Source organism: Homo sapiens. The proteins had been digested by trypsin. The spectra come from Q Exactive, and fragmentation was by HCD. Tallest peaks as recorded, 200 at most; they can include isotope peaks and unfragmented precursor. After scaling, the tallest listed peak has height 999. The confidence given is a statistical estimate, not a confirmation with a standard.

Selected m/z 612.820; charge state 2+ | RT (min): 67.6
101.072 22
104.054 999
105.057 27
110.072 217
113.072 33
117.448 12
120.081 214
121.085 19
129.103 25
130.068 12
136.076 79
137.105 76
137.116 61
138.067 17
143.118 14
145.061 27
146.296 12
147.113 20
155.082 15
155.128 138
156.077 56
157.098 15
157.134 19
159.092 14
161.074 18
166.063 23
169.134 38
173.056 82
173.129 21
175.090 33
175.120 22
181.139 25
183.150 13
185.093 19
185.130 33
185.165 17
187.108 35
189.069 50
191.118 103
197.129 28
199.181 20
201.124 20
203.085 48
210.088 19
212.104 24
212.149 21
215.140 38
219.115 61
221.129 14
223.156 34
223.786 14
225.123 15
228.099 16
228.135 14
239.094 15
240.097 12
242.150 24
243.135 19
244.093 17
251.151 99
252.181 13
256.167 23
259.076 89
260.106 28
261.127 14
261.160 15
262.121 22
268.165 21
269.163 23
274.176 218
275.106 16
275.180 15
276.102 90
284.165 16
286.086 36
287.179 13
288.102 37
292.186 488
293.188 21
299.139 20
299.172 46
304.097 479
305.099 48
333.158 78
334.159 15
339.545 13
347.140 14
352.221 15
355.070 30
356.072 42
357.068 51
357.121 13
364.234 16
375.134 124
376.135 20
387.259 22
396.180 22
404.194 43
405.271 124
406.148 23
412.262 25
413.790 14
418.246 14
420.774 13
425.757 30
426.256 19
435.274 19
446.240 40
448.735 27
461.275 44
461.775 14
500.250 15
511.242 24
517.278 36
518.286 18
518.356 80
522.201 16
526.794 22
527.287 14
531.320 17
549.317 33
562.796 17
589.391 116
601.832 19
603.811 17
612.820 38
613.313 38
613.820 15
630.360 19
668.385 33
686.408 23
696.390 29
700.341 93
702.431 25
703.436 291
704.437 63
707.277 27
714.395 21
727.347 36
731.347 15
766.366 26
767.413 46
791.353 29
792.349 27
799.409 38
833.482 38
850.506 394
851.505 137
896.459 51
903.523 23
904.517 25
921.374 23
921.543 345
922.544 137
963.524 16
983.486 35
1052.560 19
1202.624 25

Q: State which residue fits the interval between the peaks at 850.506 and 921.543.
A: A gap of 71.037 fits alanine (A), residue mass 71.037.

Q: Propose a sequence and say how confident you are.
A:
1) DGMAFNALIHK(+8), probability 99%

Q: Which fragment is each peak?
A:
104.054,immonium M
105.057,immonium M isotope
110.072,immonium H
120.081,immonium F
121.085,immonium F isotope
137.116,y1-H2O
145.061,a2
155.128,y1
157.134,internal AL-CO
161.074,internal GM-CO
173.056,b2
175.090,internal MA-CO
185.130,internal AL
189.069,internal GM
191.118,internal AF-CO
203.085,internal MA
219.115,internal AF
223.156,internal IH-CO
251.151,internal IH
260.106,internal GMA
262.121,internal FN
274.176,y2-H2O
275.180,y2-H2O isotope
276.102,a3
286.086,b3-H2O
292.186,y2
293.188,y2 isotope
299.172,internal NAL
304.097,b3
305.099,b3 isotope
333.158,internal AFN
334.159,internal AFN isotope
347.140,a4
352.221,y6^2
357.121,b4-H2O
364.234,internal LIH
375.134,b4
376.135,b4 isotope
387.259,y3-H2O
404.194,internal AFNA
405.271,y3
425.757,y7^2
426.256,y7^2 isotope
435.274,internal ALIH
446.240,internal FNAL
461.275,y8^2
461.775,y8^2 isotope
518.356,y4
522.201,b5
526.794,y9^2
589.391,y5
603.811,precursor-H2O^2
612.820,precursor^2
686.408,y6-NH3
703.436,y6
704.437,y6 isotope
707.277,b7
833.482,y7-NH3
850.506,y7
851.505,y7 isotope
904.517,y8-NH3
921.543,y8
922.544,y8 isotope

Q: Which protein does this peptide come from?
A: Spectrin beta chain, non-erythrocytic 1 (SPTBN1, Q01082), residues 204 to 214.

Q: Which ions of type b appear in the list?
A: b2, b3, b4, b5 and b7.

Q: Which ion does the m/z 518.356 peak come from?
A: It is y4 at m/z 518.356: the last 4 residues (LIHK), charge 1+.

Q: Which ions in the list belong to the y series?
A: y1, y2, y3, y4, y5, y6, y7, y8 and y9.